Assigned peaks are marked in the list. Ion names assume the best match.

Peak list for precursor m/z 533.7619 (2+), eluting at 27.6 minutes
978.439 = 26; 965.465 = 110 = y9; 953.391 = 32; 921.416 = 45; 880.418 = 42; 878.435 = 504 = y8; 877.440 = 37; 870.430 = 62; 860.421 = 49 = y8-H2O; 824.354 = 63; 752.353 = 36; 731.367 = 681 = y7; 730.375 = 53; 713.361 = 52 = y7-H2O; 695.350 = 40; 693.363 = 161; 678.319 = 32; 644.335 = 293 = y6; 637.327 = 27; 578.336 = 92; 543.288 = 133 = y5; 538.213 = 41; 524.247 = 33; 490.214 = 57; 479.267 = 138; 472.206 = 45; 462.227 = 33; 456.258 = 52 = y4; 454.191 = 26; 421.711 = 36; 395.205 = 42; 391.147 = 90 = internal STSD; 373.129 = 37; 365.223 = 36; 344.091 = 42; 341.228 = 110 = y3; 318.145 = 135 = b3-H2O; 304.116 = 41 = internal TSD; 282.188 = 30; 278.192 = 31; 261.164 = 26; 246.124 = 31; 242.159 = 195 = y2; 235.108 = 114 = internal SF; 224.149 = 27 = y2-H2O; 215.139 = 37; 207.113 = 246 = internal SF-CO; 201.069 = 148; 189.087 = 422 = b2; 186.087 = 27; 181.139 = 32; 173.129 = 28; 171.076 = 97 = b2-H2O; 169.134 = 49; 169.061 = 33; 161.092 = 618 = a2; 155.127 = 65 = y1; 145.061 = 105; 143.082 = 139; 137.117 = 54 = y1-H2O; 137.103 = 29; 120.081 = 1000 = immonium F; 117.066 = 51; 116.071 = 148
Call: TSFSTSDVSK[Label:13C(6)15N(2)]
Conf.: firm, 99%
Mods: a heavy SILAC label on K10; Molecular formula: C38[13C]6H71N9[15N]2O19; Calculated mass: 1065.5070 Da; Share of listed intensity explained: 69%; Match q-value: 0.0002; Protein match: Unconventional myosin-IXb (MYO9B, Q13459); Residues: 1353-1362; Species: Homo sapiens; Residues whose order the peaks leave open: none

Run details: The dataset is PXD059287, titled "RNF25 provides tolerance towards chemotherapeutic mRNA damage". Taxon: Homo sapiens. Sample conditions: strain: HAP1; material: cells; dose: 5 µM; time: 4 hours; extract: diGly (ubiquitin remnant) peptide enrichment. The proteins had been digested by trypsin. Data were collected with HCD fragmentation on Q Exactive Plus.